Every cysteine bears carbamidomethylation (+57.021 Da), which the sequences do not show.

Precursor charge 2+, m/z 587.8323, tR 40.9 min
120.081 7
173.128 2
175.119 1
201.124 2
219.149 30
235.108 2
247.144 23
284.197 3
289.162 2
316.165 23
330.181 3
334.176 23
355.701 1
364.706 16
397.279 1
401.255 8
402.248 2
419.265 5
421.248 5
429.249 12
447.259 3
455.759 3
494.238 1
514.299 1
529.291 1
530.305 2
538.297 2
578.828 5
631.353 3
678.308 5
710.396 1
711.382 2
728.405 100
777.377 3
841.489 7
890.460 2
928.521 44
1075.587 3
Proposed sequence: VFSLPTQLNR
Estimated confidence: 99%
Other contenders: nothing close
Mods: none
Chemical formula: C53H87N15O15
Calculated monoisotopic mass: 1173.6506 Da
Mass error: -0.5 ppm
Matched intensity: 93%
Backbone bonds with an ion: 9 of 9
Order not fixed by the main ion series: none
Fragment matches: y1 (175.119); y2 (289.162); y3 (402.248); y4 (530.305); y5 (631.353); y6 (728.405); y6(2+) (364.706); y7 (841.489); y7(2+) (421.248); y8 (928.521); y9 (1075.587); y9(2+) (538.297); b2 (247.144); b3 (334.176); b4 (447.259); y6-H2O (710.396); y6-NH3 (711.382); y6-H2O(2+) (355.701); y8-H2O(2+) (455.759); y9-H2O(2+) (529.291); b3-H2O (316.165); b4-H2O (429.249); a2 (219.149); a4 (419.265); p-H2O(2+) (578.828); int SL-CO (173.128); int SL (201.124); int FS (235.108); imm(F) (120.081)

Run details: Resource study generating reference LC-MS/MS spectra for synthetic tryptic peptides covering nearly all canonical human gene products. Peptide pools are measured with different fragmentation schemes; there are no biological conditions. Sample conditions: run type: standard. Fragmentation type: HCD. These are synthetic peptides, not a digest.